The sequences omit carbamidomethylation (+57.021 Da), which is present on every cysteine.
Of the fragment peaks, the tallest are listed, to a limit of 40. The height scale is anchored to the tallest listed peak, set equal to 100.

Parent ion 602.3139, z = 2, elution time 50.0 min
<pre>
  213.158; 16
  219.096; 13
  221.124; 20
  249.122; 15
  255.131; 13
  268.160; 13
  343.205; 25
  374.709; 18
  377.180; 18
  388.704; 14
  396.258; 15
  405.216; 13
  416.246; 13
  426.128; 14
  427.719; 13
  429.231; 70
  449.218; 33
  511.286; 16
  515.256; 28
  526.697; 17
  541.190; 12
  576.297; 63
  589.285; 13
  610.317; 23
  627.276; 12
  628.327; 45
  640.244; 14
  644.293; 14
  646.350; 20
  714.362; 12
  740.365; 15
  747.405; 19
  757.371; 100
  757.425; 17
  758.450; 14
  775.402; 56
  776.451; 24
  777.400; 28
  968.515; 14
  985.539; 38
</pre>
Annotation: y(2) +AE 219.10, y(4) +PL 429.23, y(5) +F 576.30, b(6) 628.33, b(7) +F 775.40, b(9) +PL 985.54, b(6)-H2O 610.32, b(9)-NH3 968.52, a(7) 747.41, int. QTF 377.18
Leading candidate: IDIGQTFPLAE, toss-up, 55%
Neutral mass: 1202.613 Da

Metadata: The sample under study is from Caulobacter vibrioides NA1000. The sample: strain: NA1000; medium: PYE. The digest was prepared with trypsin. The instrument in this experiment was timsTOF Pro.